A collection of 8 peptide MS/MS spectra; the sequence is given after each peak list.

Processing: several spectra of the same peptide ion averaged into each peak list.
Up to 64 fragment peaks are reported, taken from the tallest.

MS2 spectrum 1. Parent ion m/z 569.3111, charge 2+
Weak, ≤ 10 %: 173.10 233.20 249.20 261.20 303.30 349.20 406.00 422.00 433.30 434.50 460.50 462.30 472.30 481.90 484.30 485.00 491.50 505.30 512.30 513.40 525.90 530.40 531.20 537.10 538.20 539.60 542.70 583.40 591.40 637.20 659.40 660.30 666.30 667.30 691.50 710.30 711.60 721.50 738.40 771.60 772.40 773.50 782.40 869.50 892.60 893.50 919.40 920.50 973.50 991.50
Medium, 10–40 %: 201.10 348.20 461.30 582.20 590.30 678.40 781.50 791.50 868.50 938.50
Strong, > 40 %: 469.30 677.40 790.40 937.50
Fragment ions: 590.30 y5, 677.40 y6, 790.40 y7, 937.50 y8, 469.30 y8++, 201.10 b2, 348.20 b3, 892.60 b8, 991.50 b9, 772.40 y7-H2O, 920.50 y8-NH3, 460.50 y8-H2O++, 530.40 b5-H2O, 973.50 b9-H2O, 173.10 a2, 433.30 a4, 461.30 y4 or b4, 659.40 b6-H2O or y6-H2O, 591.40 y5 isotope, 678.40 y6 isotope, 938.50 y8 isotope
ID: SLFISENTVK [99%]
Matched intensity: 69%
Organism: Escherichia coli

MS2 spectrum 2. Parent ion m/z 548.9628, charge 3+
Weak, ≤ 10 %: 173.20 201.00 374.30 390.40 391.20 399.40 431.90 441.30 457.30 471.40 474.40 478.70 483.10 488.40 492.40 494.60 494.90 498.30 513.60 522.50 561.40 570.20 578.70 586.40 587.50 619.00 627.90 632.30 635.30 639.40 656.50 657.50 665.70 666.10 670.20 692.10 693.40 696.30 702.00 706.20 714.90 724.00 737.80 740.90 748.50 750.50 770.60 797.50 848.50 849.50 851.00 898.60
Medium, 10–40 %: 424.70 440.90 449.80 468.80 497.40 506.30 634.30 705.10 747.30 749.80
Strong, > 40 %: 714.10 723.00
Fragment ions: 391.20 y3, 506.30 y4, 634.30 y5, 747.30 y6, 848.50 y7, 424.70 y7++, 723.00 y13++, 201.00 b2, 471.40 b4, 639.40 b6, 696.30 b7, 797.50 b8, 898.60 b9, 449.80 b9++, 749.80 b14++, 488.40 y4-H2O, 714.10 y13-H2O++, 440.90 b9-H2O++, 497.40 b10-H2O++, 740.90 b14-H2O++, 173.20 a2, 635.30 y5 isotope
ID: SLNRPAGTTIQDMIK [99%]
Matched intensity: 63%
Organism: Escherichia coli

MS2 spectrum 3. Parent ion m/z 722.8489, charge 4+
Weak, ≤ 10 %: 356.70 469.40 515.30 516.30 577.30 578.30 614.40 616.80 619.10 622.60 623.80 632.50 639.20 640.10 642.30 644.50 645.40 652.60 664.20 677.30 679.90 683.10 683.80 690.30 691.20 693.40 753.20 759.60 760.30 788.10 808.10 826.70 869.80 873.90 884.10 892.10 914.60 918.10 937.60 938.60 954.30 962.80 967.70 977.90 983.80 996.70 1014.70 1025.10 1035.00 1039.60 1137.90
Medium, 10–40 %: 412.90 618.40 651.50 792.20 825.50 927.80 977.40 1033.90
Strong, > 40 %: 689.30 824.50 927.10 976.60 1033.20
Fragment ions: 515.30 y5, 614.40 y6, 824.50 y8, 412.90 y8++, 937.60 y9, 469.40 y9++, 788.10 b13++, 927.10 b15++, 618.40 b15+++, 976.60 b16++, 651.50 b16+++, 1033.20 b17++, 689.30 b17+++, 792.20 b20+++, 516.30 y5 isotope, 825.50 y8 isotope, 938.60 y9 isotope
ID: SHWYHETQSSTTEYDVLPLVPEAAK [99%]
Matched intensity: 77%
Organism: Escherichia coli

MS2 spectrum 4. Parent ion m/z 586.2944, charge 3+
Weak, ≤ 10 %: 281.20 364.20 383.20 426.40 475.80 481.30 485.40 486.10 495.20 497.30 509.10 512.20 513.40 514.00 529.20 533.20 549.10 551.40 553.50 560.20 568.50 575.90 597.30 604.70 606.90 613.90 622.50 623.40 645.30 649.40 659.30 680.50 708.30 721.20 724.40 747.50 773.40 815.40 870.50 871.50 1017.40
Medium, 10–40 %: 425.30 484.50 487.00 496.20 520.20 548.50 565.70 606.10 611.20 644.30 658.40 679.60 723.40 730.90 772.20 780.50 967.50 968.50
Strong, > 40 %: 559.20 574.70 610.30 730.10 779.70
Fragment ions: 425.30 y3, 496.20 y4, 610.30 y5, 723.40 y6, 870.50 y7, 967.50 y8, 484.50 y8++, 548.50 y9++, 606.10 y10++, 679.60 y11++, 730.10 y12++, 487.00 y12+++, 779.70 y13++, 520.20 y13+++, 574.70 b10++, 281.20 b3-H2O, 383.20 b4-NH3, 529.20 b5-H2O, 644.30 b6-H2O, 426.40 y3 isotope, 497.30 y4 isotope, 611.20 y5 isotope, 724.40 y6 isotope, 871.50 y7 isotope, 968.50 y8 isotope
ID: QAVTM[Oxidation]DKPFLNAYSR [99%]
Matched intensity: 56%
Organism: Escherichia coli

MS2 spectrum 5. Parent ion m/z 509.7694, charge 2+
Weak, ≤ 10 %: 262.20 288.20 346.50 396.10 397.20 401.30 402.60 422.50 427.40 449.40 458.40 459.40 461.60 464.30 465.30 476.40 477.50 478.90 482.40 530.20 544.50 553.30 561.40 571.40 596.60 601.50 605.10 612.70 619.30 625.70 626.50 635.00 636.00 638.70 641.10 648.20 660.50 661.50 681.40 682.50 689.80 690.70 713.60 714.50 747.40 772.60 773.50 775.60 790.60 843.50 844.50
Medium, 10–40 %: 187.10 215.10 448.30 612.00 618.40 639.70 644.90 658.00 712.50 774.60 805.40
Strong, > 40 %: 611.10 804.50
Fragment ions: 262.20 y2, 448.30 y3, 561.40 y4, 618.40 y5, 747.40 y6, 804.50 y7, 215.10 b2, 401.30 b4, 458.40 b5, 571.40 b6, 844.50 b8, 553.30 b6-H2O, 187.10 a2, 449.40 y3 isotope, 619.30 y5 isotope, 805.40 y7 isotope
ID: TLGEGLWSR [99%]
Matched intensity: 43%
Organism: Escherichia coli

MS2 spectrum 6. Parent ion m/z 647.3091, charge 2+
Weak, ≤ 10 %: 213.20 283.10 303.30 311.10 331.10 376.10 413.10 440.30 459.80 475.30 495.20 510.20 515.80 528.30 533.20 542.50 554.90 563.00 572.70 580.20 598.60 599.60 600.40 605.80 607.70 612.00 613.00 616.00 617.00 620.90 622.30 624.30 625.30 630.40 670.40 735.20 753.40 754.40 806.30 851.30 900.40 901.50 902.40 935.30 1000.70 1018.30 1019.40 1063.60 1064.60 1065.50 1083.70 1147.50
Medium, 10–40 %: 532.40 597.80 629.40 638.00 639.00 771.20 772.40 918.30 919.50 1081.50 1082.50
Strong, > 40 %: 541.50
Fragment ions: 413.10 y3, 771.20 y6, 918.30 y7, 459.80 y7++, 1081.50 y8, 541.50 y8++, 597.80 y9++, 213.20 b2, 376.10 b3, 1018.30 b8, 1147.50 b9, 510.20 y4-H2O, 900.40 y7-H2O, 532.40 y8-H2O++, 495.20 a4, 638.00 parent-H2O++, 1082.50 y8 isotope
ID: VLYFENDHEK [99%]
Matched intensity: 60%
Organism: Escherichia coli

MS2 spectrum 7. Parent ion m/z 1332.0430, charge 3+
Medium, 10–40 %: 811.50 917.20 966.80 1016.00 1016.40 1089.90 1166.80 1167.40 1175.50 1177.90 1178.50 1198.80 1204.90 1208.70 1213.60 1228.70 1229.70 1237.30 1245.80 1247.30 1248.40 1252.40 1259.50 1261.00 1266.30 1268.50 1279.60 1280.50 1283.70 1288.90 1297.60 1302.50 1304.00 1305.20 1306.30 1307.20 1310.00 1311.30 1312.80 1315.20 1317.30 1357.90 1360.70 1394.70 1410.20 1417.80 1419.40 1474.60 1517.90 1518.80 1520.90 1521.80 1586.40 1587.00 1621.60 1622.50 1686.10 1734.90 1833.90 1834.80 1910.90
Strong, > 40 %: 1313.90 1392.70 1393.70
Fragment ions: 1166.80 y11, 1392.70 y13, 1520.90 y14, 1261.00 y23++, 1410.20 y26++, 1517.90 y28++, 1586.40 y29++, 1686.10 y32++, 1204.90 y35+++, 1360.70 b15, 811.50 b17++, 1734.90 b18, 1833.90 b19, 1910.90 b38++, 1474.60 b16 or y27++, 1621.60 b17 or y30++, 1393.70 y13 isotope, 1521.80 y14 isotope, 1834.80 b19 isotope
ID: Q[Gln->pyro-Glu]EAALGAGAAHSEALNFIVNTILAQKPELSAQLTAIGHR [90%]
Matched intensity: 36%
Organism: Escherichia coli

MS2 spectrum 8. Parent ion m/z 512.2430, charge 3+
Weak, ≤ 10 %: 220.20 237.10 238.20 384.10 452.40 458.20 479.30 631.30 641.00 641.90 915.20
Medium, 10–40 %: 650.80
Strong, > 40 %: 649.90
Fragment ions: 631.30 y5, 649.90 y11++, 479.30 y12+++, 237.10 b2, 641.00 y11-H2O++, 220.20 b2-NH3
ID: VHPGNDHFVQNDR [90%]
Matched intensity: 83%
Organism: Escherichia coli

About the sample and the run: The sample was prepared from Escherichia coli. Fragment ions were generated by CID. Expect fragment mass errors of up to 0.5 m/z.